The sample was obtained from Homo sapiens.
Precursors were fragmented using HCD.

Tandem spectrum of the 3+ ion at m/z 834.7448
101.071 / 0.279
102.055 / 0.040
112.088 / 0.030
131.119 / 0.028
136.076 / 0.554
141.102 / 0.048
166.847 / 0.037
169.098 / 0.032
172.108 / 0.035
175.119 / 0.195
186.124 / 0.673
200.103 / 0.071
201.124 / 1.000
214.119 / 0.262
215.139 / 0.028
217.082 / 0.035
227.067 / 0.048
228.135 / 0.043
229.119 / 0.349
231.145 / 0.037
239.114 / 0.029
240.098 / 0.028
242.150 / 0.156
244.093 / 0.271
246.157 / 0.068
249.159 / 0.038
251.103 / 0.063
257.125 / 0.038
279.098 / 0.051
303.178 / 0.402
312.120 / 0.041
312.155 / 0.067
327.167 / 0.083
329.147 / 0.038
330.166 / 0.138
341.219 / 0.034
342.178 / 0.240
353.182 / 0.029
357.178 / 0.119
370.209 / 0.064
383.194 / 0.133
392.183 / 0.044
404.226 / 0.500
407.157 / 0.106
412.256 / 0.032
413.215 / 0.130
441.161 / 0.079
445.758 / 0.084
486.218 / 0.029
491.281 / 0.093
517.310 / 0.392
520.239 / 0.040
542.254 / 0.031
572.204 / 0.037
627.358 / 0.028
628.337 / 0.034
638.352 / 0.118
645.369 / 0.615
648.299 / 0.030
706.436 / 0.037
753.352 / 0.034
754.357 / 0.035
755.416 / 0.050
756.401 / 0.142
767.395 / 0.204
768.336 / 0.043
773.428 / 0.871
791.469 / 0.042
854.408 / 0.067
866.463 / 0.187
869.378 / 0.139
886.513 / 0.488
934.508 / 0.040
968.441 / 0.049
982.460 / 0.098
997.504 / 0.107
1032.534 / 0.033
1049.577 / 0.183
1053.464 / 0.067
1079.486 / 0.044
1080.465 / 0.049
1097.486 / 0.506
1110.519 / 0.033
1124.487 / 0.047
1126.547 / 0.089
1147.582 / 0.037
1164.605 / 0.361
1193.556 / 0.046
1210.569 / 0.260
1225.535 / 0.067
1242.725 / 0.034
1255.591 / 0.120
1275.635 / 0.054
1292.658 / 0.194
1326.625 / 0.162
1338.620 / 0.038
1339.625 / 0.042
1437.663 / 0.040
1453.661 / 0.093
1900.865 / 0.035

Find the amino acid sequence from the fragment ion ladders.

Precursor record: m/z 834.7448 | charge 3+ | neutral mass 2501.213 Da.

The y series goes from the C-terminus, and its starting value is water plus a proton (19.018):
y1 175.119: +156.101 = R
y2 246.157: +71.038 = A
y3 303.178: +57.021 = G
y4 404.226: +101.048 = T
y5 517.310: +113.084 = L/I
y6 645.369: +128.059 = Q
y7 773.428: +128.059 = Q
y8 886.513: +113.085 = L/I
y9 1049.577: +163.064 = Y
y10 1164.605: +115.028 = D
y11 1292.658: +128.053 = Q
Interval from the last y ion to the full peptide (MH+): 1209.56 = an unresolved gap

b-ion ladder, read starting at the N-terminus, from a single proton (1.007):
b2 229.119: +228.112 = a mass that would fit D + L/I, or E + V, or M + P
b3 330.166: +101.047 = T
b? 753.352: +423.186 = an unresolved gap
b? 854.408: +101.056 = T
b? 968.441: +114.033 = N
b? 1097.486: +129.045 = E
b? 1210.569: +113.083 = L/I
b? 1338.620: +128.051 = Q
b? 1453.661: +115.041 = D

These singly charged ions give only part of the sequence: [228.112 Da]T[423.186 Da]TNELQDYLQQLTGAR. Any L could be I.

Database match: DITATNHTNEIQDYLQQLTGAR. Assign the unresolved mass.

228.112 Da is DI, whose residues add up to 228.111.
423.186 Da is ATNH, whose residues add up to 423.187.
Its calculated mass is 2501.215 Da, and the precursor gives 2501.213.

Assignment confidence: secure, 99%
Labelled peaks: 175.119 (y1) | 246.157 (y2) | 303.178 (y3) | 404.226 (y4) | 517.310 (y5) | 645.369 (y6) | 773.428 (y7) | 886.513 (y8) | 1049.577 (y9) | 1164.605 (y10) | 1292.658 (y11) | 229.119 (b2) | 330.166 (b3) | 753.352 (b7) | 854.408 (b8) | 968.441 (b9) | 1097.486 (b10) | 1210.569 (b11) | 1338.620 (b12) | 1453.661 (b13) | 627.358 (y6-H2O) | 628.337 (y6-NH3) | 755.416 (y7-H2O) | 756.401 (y7-NH3) | 1147.582 (y10-NH3) | 1275.635 (y11-NH3) | 312.155 (b3-H2O) | 383.194 (b4-H2O) | 1079.486 (b10-H2O) | 1080.465 (b10-NH3) | 1193.556 (b11-NH3) | 201.124 (a2) | 215.139 (internal IT) | 239.114 (internal HT) | 242.150 (internal IQ) | 244.093 (internal NE) | 251.103 (internal DY-CO) | 257.125 (internal QQ) | 279.098 (internal DY) | 357.178 (internal NEI) | 370.209 (internal LQQ) | 392.183 (internal DYL) | 407.157 (internal QDY) | 486.218 (internal EIQD) | 520.239 (internal IQDY) | 101.071 (immonium Q) | 102.055 (immonium E) | 112.088 (immonium R-NH3) | 136.076 (immonium Y) | 1339.625 (b12 iso1)